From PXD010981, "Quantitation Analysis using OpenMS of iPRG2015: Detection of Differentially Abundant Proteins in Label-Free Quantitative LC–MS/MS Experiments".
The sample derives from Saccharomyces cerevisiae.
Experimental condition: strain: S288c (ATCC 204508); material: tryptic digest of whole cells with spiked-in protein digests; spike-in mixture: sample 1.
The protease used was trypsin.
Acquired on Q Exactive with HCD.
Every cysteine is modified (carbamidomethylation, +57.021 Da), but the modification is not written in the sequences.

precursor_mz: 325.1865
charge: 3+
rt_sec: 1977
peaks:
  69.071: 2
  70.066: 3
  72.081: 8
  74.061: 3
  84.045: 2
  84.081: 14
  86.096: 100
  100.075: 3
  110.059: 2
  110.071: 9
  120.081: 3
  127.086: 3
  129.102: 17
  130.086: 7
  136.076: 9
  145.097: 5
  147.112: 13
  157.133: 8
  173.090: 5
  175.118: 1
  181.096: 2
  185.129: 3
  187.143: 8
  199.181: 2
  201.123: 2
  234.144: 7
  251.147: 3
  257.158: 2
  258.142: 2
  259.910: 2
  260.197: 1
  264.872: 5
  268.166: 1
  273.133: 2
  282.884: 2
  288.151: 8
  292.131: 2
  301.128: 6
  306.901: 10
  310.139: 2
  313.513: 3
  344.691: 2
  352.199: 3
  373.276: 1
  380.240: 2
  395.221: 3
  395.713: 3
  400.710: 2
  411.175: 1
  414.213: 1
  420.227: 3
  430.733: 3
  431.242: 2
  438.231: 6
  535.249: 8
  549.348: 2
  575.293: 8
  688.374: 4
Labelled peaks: 147.112 -> y1+; 74.061 -> y1++; 438.231 -> y3+; 575.293 -> y4+; 288.151 -> y4++; 688.374 -> y5+; 344.691 -> y5++; 395.221 -> y6++; 430.733 -> y7++; 185.129 -> b2+; 129.102 -> y1-H2O+; 130.086 -> y1-NH3+; 257.158 -> y2-H2O+; 258.142 -> y2-NH3+; 268.166 -> b3-H2O+; 157.133 -> a2+; 145.097 -> int AT-CO; 173.090 -> int AT; 251.147 -> int LH; 273.133 -> int HY-CO; 292.131 -> int YQ; 301.128 -> int HY; 352.199 -> int TLH; 414.213 -> int LHY; 84.045 -> imm(Q-NH3); 84.081 -> imm(K-NH3); 86.096 -> imm(L/I); 110.071 -> imm(H); 136.076 -> imm(Y)
Assignment: LATLHYQK (very high)
PTMs: none; Precursor mass error: -1.6 ppm; Bonds covered: 6 of 7; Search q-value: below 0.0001; Protein match: 26S proteasome regulatory subunit RPN6 (RPN6, Q12377); Location: 141-148; Species: Saccharomyces cerevisiae; Precursor neutral mass: 972.538 Da; Order taken from the database: Y6-Q7